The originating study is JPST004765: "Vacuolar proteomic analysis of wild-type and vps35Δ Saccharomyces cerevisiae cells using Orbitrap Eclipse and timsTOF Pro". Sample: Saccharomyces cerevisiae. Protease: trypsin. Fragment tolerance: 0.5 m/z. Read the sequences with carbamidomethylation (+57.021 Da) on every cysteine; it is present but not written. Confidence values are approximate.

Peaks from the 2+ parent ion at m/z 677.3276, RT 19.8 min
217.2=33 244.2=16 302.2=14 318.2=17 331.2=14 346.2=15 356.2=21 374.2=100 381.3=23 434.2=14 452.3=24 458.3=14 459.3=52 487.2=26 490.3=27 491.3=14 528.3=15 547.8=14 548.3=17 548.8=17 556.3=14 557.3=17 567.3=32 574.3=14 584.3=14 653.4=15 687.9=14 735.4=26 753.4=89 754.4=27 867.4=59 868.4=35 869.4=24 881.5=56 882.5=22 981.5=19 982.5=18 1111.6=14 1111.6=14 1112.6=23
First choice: LEMINWDAYAK (prob. 99%)
Calculated mass: 1352.6435 Da | Cleavages seen: 7 of 10 | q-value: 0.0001 | Precursor neutral mass: 1352.641 Da | Residues the ladder does not order: L1-E2, Y9-K11
Annotated peaks:
  374.2 b3
  753.4 y6
  867.4 y7
  459.3 a4
  868.4 y7 isotope
  567.3 y5
  754.4 y6 isotope
  487.2 b4
  735.4 y6-H2O
  452.3 y4
  381.3 y3
  356.2 b3-H2O
  346.2 a3
  434.2 y4-H2O or y7 2+
  1111.6 y9
  556.3 y9 2+
  584.3 b5-NH3